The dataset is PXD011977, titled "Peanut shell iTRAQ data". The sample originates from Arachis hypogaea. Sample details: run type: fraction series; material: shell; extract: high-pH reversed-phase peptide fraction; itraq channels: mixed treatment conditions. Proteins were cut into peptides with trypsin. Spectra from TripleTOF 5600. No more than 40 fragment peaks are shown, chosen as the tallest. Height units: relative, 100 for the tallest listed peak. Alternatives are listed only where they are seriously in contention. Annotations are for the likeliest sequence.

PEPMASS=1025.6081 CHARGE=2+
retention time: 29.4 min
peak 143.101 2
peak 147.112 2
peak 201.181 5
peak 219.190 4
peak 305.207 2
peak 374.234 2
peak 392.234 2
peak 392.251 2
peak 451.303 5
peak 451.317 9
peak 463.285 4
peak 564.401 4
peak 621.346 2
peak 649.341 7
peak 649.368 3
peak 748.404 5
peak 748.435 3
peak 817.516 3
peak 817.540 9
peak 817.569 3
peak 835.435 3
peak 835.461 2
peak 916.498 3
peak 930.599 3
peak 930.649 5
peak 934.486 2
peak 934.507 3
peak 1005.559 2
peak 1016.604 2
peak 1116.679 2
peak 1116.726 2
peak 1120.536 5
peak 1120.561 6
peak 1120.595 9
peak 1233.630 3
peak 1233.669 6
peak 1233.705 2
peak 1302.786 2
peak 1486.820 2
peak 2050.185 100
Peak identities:
| m/z | ion |
|---|---|
| 451.317 | y1 |
| 564.401 | y2 |
| 817.540 | y5 |
| 1116.679 | y8 |
| 1302.786 | y10 |
| 392.251 | b1 |
| 463.285 | b2 |
| 649.341 | b4 |
| 748.404 | b5 |
| 835.435 | b6 |
| 934.507 | b7 |
| 1005.559 | b8 |
| 1120.595 | b9 |
| 1233.669 | b10 |
| 1486.820 | b13 |
| 916.498 | b7-H2O |
| 621.346 | a4 |
| 1016.604 | p-H2O^2 |
| 2050.185 | p |
Interpretation: (+304.21)-SAGEVSVADLPGVLK(+304.21)
How sure: very strong, 99%
Chemical formula: C77[13C]14H156N22[15N]2O28
Theoretical neutral mass: 2049.1931 Da
Matched intensity: 73%
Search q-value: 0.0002